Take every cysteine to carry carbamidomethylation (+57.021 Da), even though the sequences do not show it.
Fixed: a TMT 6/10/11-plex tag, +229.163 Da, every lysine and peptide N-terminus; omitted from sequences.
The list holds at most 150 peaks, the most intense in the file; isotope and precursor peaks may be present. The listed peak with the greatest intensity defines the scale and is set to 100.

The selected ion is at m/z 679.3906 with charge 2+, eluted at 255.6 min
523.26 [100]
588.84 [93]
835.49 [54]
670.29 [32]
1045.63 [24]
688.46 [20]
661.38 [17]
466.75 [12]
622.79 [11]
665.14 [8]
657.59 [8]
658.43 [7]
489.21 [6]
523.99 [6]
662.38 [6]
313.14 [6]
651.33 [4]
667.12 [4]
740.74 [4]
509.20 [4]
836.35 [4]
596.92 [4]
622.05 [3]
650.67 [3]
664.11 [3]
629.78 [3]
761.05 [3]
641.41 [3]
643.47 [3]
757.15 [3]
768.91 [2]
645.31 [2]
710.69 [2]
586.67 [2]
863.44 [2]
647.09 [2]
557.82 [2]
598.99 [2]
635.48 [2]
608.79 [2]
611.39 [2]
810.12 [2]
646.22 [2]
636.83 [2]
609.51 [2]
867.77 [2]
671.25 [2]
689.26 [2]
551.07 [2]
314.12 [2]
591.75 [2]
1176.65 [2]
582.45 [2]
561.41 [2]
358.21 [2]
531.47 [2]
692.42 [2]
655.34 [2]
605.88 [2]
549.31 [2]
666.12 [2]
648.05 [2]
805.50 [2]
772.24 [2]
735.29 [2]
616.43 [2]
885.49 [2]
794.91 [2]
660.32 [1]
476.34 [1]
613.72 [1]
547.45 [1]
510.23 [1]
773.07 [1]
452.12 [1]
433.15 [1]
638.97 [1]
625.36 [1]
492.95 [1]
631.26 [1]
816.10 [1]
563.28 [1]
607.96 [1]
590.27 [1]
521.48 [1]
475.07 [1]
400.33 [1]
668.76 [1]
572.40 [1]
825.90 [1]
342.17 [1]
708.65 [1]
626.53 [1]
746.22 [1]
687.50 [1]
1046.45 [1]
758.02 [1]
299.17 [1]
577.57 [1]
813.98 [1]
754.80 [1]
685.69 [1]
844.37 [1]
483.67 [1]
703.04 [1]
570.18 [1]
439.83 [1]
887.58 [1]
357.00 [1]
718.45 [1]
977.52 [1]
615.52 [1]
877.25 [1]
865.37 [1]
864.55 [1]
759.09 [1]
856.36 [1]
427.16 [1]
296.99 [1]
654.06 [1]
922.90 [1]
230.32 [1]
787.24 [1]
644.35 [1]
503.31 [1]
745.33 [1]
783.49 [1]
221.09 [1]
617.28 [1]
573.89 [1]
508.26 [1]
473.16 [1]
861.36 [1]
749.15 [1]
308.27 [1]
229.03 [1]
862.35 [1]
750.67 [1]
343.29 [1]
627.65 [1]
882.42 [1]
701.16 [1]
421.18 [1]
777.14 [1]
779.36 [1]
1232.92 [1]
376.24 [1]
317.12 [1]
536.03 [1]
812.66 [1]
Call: FVLVFPLMY (99%)
Molecular formula: C67[13C]4H105N10[15N]O13S; Error: -3.8 ppm; Explained intensity: 39%; Bonds covered: 3 of 8; Protein: Succinate dehydrogenase cytochrome b560 subunit, mitochondrial (Sdhc, F7FI92); Termini: one end was not made by the enzyme
Fragment ions:
y2: 313.14
y4: 523.26
y5: 670.29
y5 M+1: 671.25
b4: 688.46
b4 M+1: 689.26
b5: 835.49
b5 M+1: 836.35
b7: 1045.63
b7 M+1: 1046.45

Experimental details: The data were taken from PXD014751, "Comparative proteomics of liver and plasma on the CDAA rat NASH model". The sample analysed here came from Rattus norvegicus. Sample details: strain: Han Wistar (RjHan:WI); time: 12 weeks on diet; diet: CDAA and CSAA animals mixed in one TMT plex. The digesting enzyme was trypsin. Tandem mass spectra were obtained on Orbitrap Fusion Lumos by means of CID fragmentation. MS2 resolution: low (0.5 m/z tolerance).